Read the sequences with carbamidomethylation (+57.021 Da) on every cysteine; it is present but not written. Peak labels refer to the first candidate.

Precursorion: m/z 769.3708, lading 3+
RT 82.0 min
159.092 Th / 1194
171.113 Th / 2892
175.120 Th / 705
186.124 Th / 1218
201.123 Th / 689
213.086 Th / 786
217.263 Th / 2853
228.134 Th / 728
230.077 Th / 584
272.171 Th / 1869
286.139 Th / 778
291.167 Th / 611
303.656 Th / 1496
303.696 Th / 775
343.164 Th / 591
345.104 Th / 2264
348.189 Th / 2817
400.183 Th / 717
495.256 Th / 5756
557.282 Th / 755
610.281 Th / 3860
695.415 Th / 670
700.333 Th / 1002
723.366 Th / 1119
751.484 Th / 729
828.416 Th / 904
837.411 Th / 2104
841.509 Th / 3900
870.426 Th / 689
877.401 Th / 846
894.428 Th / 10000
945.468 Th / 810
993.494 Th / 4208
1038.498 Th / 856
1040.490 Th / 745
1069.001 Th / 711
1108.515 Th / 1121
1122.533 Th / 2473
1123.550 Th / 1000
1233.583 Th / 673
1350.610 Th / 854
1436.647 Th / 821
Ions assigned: 291.167 [y3]; 348.189 [y4]; 495.256 [y5]; 610.281 [y6]; 723.366 [y7]; 837.411 [y8]; 894.428 [y9]; 993.494 [y10]; 1122.533 [y11]; 171.113 [b2]; 286.139 [b3]; 400.183 [b4]; 870.426 [b8]; 877.401 [y9-NH3]; 1233.583 [y12-NH3]; 945.468 [y17-NH3²⁺]; 1038.498 [b9-H2O]; 228.134 [int. NL]; 230.077 [int. DN]; 345.104 [int. DND]; 557.282 [int. KNWQ]; 159.092 [imm. W]
ID: AVDNDIKNWQEVGNLDFGGSK (99%)
Mods: none; Elemental formula: C100H152N28O35; Calculated mass: 2305.0975 Da; Error: -3.0 ppm; Intensity explained: 67%; Backbone bonds with an ion: 13 of 20; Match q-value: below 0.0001; Source protein: Sucrose-6-phosphate hydrolase (scrB, P13522); Taxon: Streptococcus mutans; Stretches of unproven order: A1-V2, D5-N8, W9-Q10, G19-K21

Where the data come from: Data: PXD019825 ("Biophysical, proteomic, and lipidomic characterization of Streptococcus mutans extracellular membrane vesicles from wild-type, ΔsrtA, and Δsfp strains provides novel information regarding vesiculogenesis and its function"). Source species: Streptococcus mutans serotype C. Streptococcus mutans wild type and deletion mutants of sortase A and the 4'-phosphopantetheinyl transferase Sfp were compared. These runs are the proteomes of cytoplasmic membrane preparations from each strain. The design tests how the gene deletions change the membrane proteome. Conditions of this sample: material: cytoplasmic membrane; medium: Terleckyj defined medium; genotype: wild type. Proteins were cut into peptides with trypsin. These spectra were measured on Q Exactive HF.